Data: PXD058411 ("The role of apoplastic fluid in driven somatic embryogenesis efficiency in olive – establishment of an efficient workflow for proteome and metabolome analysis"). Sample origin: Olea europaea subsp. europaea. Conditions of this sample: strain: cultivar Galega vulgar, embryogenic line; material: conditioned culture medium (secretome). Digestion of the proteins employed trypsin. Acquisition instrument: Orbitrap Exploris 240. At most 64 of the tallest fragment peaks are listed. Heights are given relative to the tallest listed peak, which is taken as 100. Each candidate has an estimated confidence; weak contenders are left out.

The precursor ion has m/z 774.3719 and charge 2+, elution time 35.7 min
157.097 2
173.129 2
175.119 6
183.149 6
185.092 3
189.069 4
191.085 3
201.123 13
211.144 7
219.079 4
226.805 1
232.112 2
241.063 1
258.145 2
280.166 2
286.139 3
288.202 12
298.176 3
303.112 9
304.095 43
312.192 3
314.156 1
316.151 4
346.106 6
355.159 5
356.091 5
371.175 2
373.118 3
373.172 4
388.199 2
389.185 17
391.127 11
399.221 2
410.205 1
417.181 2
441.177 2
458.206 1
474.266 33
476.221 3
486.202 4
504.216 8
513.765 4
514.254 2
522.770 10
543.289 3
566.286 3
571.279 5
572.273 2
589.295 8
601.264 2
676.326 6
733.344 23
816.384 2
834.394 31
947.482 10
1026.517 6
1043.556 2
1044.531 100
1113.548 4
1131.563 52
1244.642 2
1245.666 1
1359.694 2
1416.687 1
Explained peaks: 175.119 = y1, 288.202 = y2, 474.266 = y4, 589.295 = y5, 676.326 = y6, 733.344 = y7, 834.394 = y8, 947.482 = y9, 1044.531 = y10, 522.770 = y10++, 1131.563 = y11, 566.286 = y11++, 1244.642 = y12, 1416.687 = y14, 189.069 = b2, 304.095 = b3, 417.181 = b4, 504.216 = b5, 601.264 = b6, 571.279 = y5-H2O, 572.273 = y5-NH3, 816.384 = y8-H2O, 1026.517 = y10-H2O, 513.765 = y10-H2O++, 514.254 = y10-NH3++, 1113.548 = y11-H2O, 486.202 = b5-H2O, 389.185 = a4, 157.097 = int. SP-CO, 173.129 = int. IS-CO, 183.149 = int. PL-CO, 185.092 = int. SP, 201.123 = int. IS, 211.144 = int. PL, 280.166 = int. ISP-H2O, 286.139 = int. GDI, 298.176 = int. ISP, 312.192 = int. PLT, 316.151 = int. DIS, 373.172 = int. GDIS, 399.221 = int. SPLT
Match: MGDISPLTGSN[Deamidated]GEIR
How sure: 99%
Also possible: none
Formula: C63H106N18O25S | Matched intensity: 86% | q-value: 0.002 | From protein: Peroxidase (OLEA9_A077409, A0A8S0VKP1) | Stretches of unproven order: G12-E13